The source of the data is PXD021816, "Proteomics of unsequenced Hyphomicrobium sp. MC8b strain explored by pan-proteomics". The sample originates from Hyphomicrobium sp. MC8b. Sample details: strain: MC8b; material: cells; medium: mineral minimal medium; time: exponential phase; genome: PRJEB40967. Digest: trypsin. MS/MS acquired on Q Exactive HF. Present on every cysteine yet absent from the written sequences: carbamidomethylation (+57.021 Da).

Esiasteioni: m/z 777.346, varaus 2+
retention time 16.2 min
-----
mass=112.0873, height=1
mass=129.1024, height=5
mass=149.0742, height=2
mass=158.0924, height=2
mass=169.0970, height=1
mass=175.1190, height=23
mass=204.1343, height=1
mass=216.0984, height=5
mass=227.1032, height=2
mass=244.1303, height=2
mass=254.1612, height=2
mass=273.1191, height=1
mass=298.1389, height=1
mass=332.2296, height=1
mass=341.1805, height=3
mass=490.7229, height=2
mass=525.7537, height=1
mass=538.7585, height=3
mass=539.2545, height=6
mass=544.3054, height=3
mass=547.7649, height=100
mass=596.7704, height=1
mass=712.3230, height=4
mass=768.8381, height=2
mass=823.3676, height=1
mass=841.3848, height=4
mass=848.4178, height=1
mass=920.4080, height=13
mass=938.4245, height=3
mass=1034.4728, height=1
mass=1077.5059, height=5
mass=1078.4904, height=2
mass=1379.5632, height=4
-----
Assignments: 175.1190 y1, 712.3230 y6, 841.3848 y7, 547.7649 y9²⁺, 216.0984 b2, 1379.5632 b12, 158.0924 y1-NH3, 273.1191 y2-NH3, 823.3676 y7-H2O, 490.7229 y8-NH3²⁺, 1077.5059 y9-NH3, 538.7585 y9-H2O²⁺, 539.2545 y9-NH3²⁺, 596.7704 y10-NH3²⁺, 768.8381 precursor-NH3²⁺, 254.1612 PR internal, 112.0873 immonium R-NH3
Possible peptides:
1. SQEDPRETYASDR (90%)
Modified residues: none; Elemental formula: C62H96N20O27; Calculated mass: 1552.6754 Da; Cleavages seen: 5 of 12; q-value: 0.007; Measured neutral mass: 1552.677 Da; Order taken from the database: S1-Q2, E3-D4, P5-R6, T8-D12